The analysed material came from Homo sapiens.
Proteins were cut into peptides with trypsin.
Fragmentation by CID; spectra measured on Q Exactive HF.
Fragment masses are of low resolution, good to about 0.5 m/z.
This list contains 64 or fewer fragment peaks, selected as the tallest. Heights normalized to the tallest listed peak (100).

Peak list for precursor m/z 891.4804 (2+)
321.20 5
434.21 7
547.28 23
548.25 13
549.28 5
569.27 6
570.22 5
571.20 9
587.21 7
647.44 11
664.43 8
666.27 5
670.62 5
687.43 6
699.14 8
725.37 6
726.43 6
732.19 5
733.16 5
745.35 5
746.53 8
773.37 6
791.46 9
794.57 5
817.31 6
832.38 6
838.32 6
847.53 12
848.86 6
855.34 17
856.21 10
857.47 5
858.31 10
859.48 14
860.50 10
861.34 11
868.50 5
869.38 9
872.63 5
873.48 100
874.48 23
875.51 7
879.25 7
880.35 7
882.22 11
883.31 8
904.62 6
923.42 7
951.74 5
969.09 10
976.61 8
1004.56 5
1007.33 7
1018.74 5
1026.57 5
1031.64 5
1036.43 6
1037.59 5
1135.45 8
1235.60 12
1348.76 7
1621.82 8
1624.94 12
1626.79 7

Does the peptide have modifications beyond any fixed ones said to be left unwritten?
Yes (a TMTpro tag on the N-terminus and carbamidomethylation on C9).

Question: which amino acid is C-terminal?
Arginine, i.e. R.

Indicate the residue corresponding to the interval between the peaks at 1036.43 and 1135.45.
They sit 99.02 apart, and that matches valine (V) (residue mass 99.07).

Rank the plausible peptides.
- (+304.21)-ENVVNFIDC(+57.02)LVR: 99%

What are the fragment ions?
547.28 y4 | 548.25 b2 | 1235.60 b8 | 882.22 prec-H2O^2 | 647.44 b3 | 860.50 b5 | 1135.45 y9 | 746.53 b4 | 1348.76 y11 | 434.21 b1 | 832.38 a5 | 1036.43 y8 | 549.28 b2 M+1

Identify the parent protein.
Origin recognition complex subunit 3 (ORC3, Q9UBD5), residues 553 to 564.

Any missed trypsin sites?
There are none.

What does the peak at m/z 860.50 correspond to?
The signal at m/z 860.50 is annotated b5: the first 5 residues (ENVVN), charge 1+.

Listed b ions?
b1, b2, b3, b4, b5 and b8.